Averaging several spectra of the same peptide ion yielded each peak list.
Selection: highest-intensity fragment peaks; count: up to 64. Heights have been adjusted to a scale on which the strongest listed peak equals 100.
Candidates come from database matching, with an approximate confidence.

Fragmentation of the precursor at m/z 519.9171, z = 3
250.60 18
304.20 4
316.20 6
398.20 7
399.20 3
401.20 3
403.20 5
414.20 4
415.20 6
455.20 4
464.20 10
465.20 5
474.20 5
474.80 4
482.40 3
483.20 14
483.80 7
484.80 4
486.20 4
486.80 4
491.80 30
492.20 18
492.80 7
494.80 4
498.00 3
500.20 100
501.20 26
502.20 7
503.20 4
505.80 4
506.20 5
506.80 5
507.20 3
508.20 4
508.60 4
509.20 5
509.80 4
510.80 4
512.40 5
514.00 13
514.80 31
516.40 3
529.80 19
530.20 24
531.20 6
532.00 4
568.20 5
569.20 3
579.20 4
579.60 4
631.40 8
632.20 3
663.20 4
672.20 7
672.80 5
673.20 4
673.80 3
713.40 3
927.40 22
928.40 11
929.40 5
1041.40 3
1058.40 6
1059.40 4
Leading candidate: ITWEGPNEMPVER 99%
Mods: none; Chemical formula: C68H104N18O22S; Intensity explained: 58%; Cleavages seen: 7 of 12
Peak assignments:
m/z 304.20: y2
m/z 403.20: y3
m/z 500.20: y4
m/z 250.60: y4++
m/z 631.40: y5
m/z 486.20: y8++
m/z 514.80: y9++
m/z 579.20: y10++
m/z 401.20: b3
m/z 530.20: b4
m/z 927.40: b8
m/z 464.20: b8++
m/z 1058.40: b9
m/z 529.80: b9++
m/z 483.20: y4-NH3
m/z 514.00: parent-H2O+++
m/z 501.20: y4 13C
m/z 531.20: b4 13C
m/z 928.40: b8 13C
m/z 1059.40: b9 13C

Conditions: Species sampled: Danio rerio. Tandem mass spectra were obtained by CID. Expect fragment mass errors of up to 0.5 m/z.